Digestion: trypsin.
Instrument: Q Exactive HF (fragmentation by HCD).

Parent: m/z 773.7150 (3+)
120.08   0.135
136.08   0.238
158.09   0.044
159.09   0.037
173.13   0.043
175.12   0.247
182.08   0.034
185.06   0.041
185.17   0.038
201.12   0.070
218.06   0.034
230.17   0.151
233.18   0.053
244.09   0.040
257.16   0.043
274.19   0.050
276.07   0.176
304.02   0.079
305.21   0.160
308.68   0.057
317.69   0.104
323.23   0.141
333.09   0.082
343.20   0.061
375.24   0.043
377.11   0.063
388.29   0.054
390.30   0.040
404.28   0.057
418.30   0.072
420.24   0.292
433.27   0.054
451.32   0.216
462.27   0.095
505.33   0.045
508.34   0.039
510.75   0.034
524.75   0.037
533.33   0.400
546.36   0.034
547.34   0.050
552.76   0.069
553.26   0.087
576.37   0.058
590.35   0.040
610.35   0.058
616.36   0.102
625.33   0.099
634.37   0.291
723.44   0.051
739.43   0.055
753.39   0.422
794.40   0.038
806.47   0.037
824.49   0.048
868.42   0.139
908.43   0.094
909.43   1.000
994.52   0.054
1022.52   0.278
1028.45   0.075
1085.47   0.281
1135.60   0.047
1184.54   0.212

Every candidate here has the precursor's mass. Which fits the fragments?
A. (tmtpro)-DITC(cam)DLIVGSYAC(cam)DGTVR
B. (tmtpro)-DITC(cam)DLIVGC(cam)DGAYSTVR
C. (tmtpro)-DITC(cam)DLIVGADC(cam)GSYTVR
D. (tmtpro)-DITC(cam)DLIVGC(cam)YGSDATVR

Choice B ((tmtpro)-DITC(cam)DLIVGC(cam)DGAYSTVR). Match counts for b and y ions: 13 for A, 17 for B, 14 for C and 14 for D.

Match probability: 99%
Fragment ions: Imm-Y at 136.08 | y1-NH3 at 158.09 | TV-CO internal at 173.13 | y1 at 175.12 | TV internal at 201.12 | GC(cam) internal at 218.06 | DGA internal at 244.09 | y2-NH3 at 257.16 | y2 at 274.19 | C(cam)D internal at 276.07 | intact tag at 305.21 | GC(cam)D internal at 333.09 | y3 at 375.24 | TC(cam)D internal at 377.11 | b1 at 420.24 | y4 at 462.27 | a2 at 505.33 | b2 at 533.33 | b3-H2O at 616.36 | y5 at 625.33 | b3 at 634.37 | y7 at 753.39 | b4 at 794.40 | y8 at 868.42 | b5 at 909.43 | a6 at 994.52 | b6 at 1022.52 | y9 at 1028.45 | y10 at 1085.47 | b7 at 1135.60 | y11 at 1184.54